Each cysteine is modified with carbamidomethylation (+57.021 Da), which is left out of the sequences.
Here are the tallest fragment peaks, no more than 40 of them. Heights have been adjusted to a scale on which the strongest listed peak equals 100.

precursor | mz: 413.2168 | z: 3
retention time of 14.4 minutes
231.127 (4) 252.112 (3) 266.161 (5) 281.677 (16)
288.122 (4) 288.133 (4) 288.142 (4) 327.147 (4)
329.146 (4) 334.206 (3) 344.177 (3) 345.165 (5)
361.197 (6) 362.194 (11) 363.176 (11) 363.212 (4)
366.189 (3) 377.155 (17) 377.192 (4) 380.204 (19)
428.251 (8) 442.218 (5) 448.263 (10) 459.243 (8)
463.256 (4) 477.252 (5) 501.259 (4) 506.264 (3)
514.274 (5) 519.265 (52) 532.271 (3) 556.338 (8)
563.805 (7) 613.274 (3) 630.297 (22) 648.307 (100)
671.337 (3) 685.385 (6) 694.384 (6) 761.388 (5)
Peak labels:
361.197	y2+
519.265	y4+
648.307	y5+
761.388	y6+
266.161	b2+
380.204	b3+
477.252	b4+
532.271	b9++
344.177	y2-NH3+
501.259	y4-H2O+
630.297	y5-H2O+
362.194	b3-H2O+
363.176	b3-NH3+
459.243	b4-H2O+
288.133	internal TW
Proposed peptide: KHNPIEGTWR
Conf.: 99%
Mods: none
Mass error: -6.3 ppm
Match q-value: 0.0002
Measured neutral mass: 1236.629 Da

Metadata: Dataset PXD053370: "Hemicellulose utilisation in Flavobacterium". The sample material stems from Flavobacterium sp. F52. Sample conditions: strain: DSM2064 (UW101); material: whole cells; medium: minimal A medium with xyloglucan. The proteins were cleaved with trypsin. Spectrometer: Orbitrap Fusion.